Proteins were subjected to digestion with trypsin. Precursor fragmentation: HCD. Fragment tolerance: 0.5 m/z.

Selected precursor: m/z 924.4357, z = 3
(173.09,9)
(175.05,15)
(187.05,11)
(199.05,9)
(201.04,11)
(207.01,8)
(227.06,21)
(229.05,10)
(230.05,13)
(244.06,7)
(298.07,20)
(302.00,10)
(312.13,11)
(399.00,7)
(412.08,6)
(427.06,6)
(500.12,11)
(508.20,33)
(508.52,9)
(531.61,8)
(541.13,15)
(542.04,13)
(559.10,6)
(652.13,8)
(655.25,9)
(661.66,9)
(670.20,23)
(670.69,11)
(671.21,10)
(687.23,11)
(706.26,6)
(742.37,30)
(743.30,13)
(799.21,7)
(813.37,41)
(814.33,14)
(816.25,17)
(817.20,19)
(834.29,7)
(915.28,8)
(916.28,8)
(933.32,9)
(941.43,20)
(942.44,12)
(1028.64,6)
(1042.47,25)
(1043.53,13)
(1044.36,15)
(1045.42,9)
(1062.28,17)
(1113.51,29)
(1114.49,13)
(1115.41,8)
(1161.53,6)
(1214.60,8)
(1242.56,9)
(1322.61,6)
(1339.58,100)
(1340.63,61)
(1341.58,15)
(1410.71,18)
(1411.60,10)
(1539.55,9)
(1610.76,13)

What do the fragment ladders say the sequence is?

The precursor appears at m/z 924.4357 with charge 3+; its neutral mass is 2770.285 Da.

In the y series, reading runs from the C-terminus and begins at water plus a proton (19.018):
y1 175.05: +156.03 = R
y2 312.13: +137.08 = H
y4 508.20: +196.07 = a gap (could be P + V, in either order)
y5 655.25: +147.05 = F
y6 742.37: +87.12 = S
y7 813.37: +71.00 = A
y8 941.43: +128.06 = K/Q
y9 1042.47: +101.04 = T
y10 1113.51: +71.04 = A
y11 1242.56: +129.05 = E
y12 1339.58: +97.02 = P
y13 1410.71: +71.13 = A
y14 1539.55: +128.84 = E
y15 1610.76: +71.21 = A
Spacing between the final y ion and MH+: 1160.53 = an unread stretch

b series, read from the N-terminus, starting from a proton (1.007):
b? 559.10: +558.09 = an unread stretch
b? 687.23: +128.13 = K/Q
b? 834.29: +147.06 = F
b? 933.32: +99.03 = V
b? 1062.28: +128.96 = E
b? 1161.53: +99.25 = V

Partial sequence: <gap 558.09>(K/Q)FVEVAEAPEAT(K/Q)ASF<gap 196.07>HR.

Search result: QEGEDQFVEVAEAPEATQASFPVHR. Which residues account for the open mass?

558.09 Da is QEGED, whose residues add up to 558.192.
196.07 Da is PV, whose residues add up to 196.121.
Calculated mass 2770.283 Da; observed 2770.285 Da.

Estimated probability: 0.99
What each peak is: 1339.58 (y(12)); 1340.63 (y(12)+i); 813.37 (y(7)); 508.20 (y(4)); 742.37 (y(6)); 1113.51 (y(10)); 1042.47 (y(9)); 941.43 (y(8)); 298.07 (b(3)-17); 817.20 (b(7)-17); 1410.71 (y(13)); 816.25 (b(7)-18); 1062.28 (b(9)); 175.05 (y(1)); 541.13 (b(5)-18); 1044.36 (b(9)-18); 814.33 (y(7)+i); 1043.53 (y(9)+i); 743.30 (y(6)+i); 1610.76 (y(15)); 1114.49 (y(10)+i); 230.05 (a(2)); 942.44 (y(8)+i); 687.23 (b(6)); 670.69 (y(12)^2); 312.13 (y(2)); 1411.60 (y(13)+i); 1045.42 (b(9)-18+i); 933.32 (b(8)); 655.25 (y(5)); 1242.56 (y(11)); 1539.55 (y(14)); 916.28 (b(8)-17 or b(17)^2); 1214.60 (b(11)-18); 915.28 (b(8)-18); 834.29 (b(7)); 427.06 (b(4)-17); 559.10 (b(5)); 706.26 (y(13)^2); 1161.53 (b(10))